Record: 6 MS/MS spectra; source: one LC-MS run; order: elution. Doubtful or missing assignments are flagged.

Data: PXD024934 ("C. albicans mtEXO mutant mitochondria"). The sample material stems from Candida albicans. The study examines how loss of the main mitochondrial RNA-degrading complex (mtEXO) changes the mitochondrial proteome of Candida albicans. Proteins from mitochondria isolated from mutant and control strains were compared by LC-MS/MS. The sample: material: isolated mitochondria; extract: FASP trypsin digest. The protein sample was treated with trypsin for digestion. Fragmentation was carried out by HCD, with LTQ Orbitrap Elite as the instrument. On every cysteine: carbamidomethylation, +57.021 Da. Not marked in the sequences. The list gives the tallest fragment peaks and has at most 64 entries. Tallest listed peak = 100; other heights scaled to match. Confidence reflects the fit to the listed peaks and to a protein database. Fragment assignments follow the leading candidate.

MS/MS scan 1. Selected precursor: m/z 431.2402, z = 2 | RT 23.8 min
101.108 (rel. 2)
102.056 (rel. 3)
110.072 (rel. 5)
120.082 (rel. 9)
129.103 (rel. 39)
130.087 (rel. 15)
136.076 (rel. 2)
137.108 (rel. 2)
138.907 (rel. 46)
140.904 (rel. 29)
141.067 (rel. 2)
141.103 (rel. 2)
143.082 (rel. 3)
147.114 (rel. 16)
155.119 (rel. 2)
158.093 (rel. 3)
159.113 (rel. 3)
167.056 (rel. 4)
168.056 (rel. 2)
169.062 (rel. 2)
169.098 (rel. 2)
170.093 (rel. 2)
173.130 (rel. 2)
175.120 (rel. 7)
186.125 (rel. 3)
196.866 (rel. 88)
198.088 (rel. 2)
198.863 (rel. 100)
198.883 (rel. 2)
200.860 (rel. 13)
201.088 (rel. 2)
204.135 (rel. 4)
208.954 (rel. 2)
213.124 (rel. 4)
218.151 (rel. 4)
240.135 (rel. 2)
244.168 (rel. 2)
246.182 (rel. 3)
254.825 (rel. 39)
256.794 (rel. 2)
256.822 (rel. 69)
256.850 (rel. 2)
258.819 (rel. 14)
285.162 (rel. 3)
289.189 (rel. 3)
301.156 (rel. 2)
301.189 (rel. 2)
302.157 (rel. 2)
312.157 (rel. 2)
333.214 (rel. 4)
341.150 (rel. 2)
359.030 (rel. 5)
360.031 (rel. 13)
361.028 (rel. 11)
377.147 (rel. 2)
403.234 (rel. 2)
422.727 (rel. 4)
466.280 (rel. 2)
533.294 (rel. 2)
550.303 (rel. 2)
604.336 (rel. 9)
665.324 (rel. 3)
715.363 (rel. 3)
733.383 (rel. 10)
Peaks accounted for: 147.114 = y1 +K | 246.182 = y2 +V | 333.214 = y3 +S | 533.294 = y5 +AE | 604.336 = y6 +A | 733.383 = y7 +E | 715.363 = b7 | 129.103 = y1-H2O | 130.087 = y1-NH3 | 240.135 = b2-H2O | 312.157 = b3-NH3 | 101.108 = a1 | 301.189 = a3 | 422.727 = precursor-NH3++ | 102.056 = immonium E
Match: KEAAESVK
Assignment confidence: fairly high

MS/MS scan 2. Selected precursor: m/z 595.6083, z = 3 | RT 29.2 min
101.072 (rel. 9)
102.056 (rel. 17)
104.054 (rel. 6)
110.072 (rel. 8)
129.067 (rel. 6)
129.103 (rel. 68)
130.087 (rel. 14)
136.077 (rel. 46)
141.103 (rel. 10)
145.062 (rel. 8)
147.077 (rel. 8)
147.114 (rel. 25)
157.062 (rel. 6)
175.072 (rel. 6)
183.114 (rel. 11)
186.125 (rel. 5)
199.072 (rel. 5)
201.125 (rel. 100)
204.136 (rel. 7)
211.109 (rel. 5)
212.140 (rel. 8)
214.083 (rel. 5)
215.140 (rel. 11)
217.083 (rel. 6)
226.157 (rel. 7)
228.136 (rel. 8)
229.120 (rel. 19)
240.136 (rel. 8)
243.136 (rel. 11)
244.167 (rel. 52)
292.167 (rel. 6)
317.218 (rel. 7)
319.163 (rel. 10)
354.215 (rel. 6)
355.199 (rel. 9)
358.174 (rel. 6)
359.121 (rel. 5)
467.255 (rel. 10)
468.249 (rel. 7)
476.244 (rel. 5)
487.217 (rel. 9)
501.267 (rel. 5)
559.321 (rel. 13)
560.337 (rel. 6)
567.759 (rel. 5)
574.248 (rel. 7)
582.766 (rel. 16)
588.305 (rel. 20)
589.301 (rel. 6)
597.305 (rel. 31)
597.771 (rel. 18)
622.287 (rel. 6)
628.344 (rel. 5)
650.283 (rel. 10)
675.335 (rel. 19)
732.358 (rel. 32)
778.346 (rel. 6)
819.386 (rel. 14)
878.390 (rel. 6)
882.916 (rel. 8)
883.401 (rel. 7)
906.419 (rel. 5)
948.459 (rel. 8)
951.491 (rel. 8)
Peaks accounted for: 147.114 = y1 +K | 244.167 = y2 +P | 501.267 = y4 +EQ | 588.305 = y5 +S | 675.335 = y6 +S | 732.358 = y7 +G | 819.386 = y8 +S | 906.419 = y9 +S | 778.346 = y15++ | 229.120 = b2 +DL | 878.390 = b8 | 129.103 = y1-H2O | 130.087 = y1-NH3 | 226.157 = y2-H2O | 354.215 = y3-H2O | 355.199 = y3-NH3 | 358.174 = y7-NH3++ | 211.109 = b2-H2O | 201.125 = a2 | 145.062 = internal-SG | 147.077 = internal-SS-CO | 157.062 = internal-SS-H2O | 175.072 = internal-SS | 199.072 = internal-ES-H2O | 217.083 = internal-ES | 292.167 = internal-YK | 359.121 = internal-DGGE | 101.072 = immonium Q | 102.056 = immonium E | 136.077 = immonium Y
Match: DLYKDGGESSGSSEQPK picked at isotope +1
Assignment confidence: high

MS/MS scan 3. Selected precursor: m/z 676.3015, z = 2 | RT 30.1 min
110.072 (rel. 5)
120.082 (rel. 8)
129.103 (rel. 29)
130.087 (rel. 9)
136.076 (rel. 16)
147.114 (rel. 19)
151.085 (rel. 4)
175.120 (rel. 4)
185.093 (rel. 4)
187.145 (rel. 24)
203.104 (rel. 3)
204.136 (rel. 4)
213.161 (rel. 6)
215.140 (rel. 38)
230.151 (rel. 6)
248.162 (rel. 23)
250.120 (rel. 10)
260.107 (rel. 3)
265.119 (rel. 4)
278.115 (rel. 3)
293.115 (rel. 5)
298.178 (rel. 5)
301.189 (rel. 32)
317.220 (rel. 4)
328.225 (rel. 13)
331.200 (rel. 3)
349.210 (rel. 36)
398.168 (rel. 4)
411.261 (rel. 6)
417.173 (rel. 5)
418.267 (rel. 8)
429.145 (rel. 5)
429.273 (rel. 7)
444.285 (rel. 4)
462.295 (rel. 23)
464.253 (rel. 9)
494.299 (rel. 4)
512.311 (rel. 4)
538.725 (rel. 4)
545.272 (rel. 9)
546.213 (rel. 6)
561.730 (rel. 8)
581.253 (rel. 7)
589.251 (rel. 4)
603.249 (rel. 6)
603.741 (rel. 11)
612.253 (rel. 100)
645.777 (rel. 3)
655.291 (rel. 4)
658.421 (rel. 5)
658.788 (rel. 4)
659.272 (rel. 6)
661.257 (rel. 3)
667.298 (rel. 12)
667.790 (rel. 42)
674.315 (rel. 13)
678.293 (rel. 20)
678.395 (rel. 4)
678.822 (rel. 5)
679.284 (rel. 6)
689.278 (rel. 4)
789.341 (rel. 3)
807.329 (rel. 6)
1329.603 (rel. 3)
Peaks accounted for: none made
Match: unidentified

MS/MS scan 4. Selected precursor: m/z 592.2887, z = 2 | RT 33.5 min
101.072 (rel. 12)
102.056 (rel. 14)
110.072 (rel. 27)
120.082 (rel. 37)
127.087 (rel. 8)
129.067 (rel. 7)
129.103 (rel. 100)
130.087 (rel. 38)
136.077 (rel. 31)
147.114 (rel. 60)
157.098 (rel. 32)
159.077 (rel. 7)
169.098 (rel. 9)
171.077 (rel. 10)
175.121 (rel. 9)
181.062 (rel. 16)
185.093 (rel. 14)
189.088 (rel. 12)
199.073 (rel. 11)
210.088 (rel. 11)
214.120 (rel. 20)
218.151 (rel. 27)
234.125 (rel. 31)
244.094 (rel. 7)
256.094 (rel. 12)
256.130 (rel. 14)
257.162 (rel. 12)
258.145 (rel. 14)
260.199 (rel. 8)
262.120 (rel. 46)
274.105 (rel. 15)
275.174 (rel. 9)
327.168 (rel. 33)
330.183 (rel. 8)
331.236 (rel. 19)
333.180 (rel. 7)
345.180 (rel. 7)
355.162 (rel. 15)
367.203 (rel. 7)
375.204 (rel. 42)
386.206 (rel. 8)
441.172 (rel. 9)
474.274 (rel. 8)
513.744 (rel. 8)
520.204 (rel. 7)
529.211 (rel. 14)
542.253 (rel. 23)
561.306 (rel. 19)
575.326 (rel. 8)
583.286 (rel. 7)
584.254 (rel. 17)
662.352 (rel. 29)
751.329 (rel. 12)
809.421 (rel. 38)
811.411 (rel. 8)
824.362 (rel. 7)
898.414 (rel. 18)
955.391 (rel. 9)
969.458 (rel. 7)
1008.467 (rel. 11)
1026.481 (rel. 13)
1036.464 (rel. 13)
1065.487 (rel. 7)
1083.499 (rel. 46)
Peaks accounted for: none made
Match: not identified

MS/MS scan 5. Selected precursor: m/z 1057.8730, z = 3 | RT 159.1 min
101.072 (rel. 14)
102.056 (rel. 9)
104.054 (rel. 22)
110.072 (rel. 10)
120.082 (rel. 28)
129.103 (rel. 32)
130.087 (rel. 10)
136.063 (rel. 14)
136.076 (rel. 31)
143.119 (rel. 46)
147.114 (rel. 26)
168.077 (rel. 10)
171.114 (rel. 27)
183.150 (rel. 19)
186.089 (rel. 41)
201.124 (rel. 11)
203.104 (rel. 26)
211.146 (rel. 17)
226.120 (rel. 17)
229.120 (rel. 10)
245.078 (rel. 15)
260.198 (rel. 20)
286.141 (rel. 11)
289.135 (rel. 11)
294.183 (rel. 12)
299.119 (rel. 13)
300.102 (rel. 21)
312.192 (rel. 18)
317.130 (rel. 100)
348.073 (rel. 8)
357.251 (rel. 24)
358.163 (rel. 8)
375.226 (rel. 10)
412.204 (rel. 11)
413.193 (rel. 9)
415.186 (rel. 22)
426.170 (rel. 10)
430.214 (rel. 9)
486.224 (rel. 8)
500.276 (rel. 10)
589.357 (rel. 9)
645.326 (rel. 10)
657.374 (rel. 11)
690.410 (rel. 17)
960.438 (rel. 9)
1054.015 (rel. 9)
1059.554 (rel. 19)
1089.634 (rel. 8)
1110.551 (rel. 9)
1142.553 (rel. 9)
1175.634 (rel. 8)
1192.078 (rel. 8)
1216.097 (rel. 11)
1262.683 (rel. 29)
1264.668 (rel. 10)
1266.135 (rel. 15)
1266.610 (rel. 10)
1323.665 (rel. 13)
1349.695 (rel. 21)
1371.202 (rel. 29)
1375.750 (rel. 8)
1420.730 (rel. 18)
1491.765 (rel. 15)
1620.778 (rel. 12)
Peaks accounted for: 147.114 = y1 +K | 260.198 = y2 +L | 375.226 = y3 +D | 589.357 = y5 +TI | 690.410 = y6 +T | 1262.683 = y12 | 1266.135 = y23++ | 1371.202 = y25++ +PL | 186.089 = b2 +QG | 317.130 = b3 +M | 430.214 = b4 +L | 129.103 = y1-H2O | 130.087 = y1-NH3 | 168.077 = b2-H2O | 299.119 = b3-H2O | 300.102 = b3-NH3 | 412.204 = b4-H2O | 413.193 = b4-NH3 | 101.072 = a1 | 289.135 = a3 | 183.150 = internal-LP-CO | 201.124 = internal-IS | 203.104 = internal-TT | 211.146 = internal-LP | 229.120 = internal-DL | 245.078 = internal-DE | 286.141 = internal-GDL | 294.183 = internal-PLT-H2O | 312.192 = internal-PLT | 645.326 = internal-PLTFAD | 102.056 = immonium E | 104.054 = immonium M | 120.082 = immonium F | 136.076 = immonium Y
Match: QGMLPLTFADEADYDKISSGDLLTTIDLK picked at isotope +1
Assignment confidence: fairly high

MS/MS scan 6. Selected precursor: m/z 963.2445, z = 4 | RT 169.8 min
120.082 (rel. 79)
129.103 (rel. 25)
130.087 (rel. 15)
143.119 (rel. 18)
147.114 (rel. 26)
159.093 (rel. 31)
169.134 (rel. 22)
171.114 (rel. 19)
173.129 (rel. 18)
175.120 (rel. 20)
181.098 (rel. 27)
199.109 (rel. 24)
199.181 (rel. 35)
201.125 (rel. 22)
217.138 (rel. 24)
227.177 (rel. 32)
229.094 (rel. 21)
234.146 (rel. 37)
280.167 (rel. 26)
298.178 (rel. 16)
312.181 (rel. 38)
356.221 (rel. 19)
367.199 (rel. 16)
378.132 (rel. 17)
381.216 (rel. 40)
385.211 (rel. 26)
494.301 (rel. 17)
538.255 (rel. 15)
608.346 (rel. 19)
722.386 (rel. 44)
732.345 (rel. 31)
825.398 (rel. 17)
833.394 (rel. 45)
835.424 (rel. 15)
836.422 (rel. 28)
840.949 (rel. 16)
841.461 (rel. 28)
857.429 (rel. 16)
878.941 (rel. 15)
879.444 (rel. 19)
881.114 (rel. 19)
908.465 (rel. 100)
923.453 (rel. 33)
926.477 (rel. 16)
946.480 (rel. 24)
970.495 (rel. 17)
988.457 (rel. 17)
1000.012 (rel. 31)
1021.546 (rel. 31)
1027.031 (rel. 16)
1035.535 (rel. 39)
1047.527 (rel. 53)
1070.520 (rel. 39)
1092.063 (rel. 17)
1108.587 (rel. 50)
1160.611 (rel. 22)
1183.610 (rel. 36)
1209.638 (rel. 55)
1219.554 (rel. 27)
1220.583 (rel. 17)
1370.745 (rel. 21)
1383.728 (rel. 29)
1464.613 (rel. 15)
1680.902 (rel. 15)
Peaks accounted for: 147.114 = y1 +K | 234.146 = y2 +S | 381.216 = y3 +F | 494.301 = y4 +L | 608.346 = y5 +N | 722.386 = y6 +N | 908.465 = y7 +W | 1021.546 = y8 +I | 1108.587 = y9 +S | 1209.638 = y10 +T | 227.177 = b2 +LL | 356.221 = b3 +E | 835.424 = b14++ | 878.941 = b15++ +S | 1000.012 = b17++ +LE | 1035.535 = b18++ +A | 1092.063 = b19++ +L | 129.103 = y1-H2O | 130.087 = y1-NH3 | 825.398 = y15-NH3++ | 926.477 = b16-H2O++ | 199.181 = a2 | 143.119 = internal-LG-CO | 171.114 = internal-LG | 173.129 = internal-SL-CO | 201.125 = internal-SL | 229.094 = internal-NN | 120.082 = immonium F | 159.093 = immonium W | 879.444 = b15++ M+1
Match: LLELTHFDKDIQSESLEALGTNNATSIWNNLFSK picked at isotope +1
Assignment confidence: medium
Could also be: LLELTHFDKDIQSESLEALGTN[+0.9840]NATSIWNNLFSK, very low; LLELTHFDKDIQSESLEALGTNN[+0.9840]ATSIWNNLFSK, very low
Either deamidation, or the instrument picked a heavier isotope.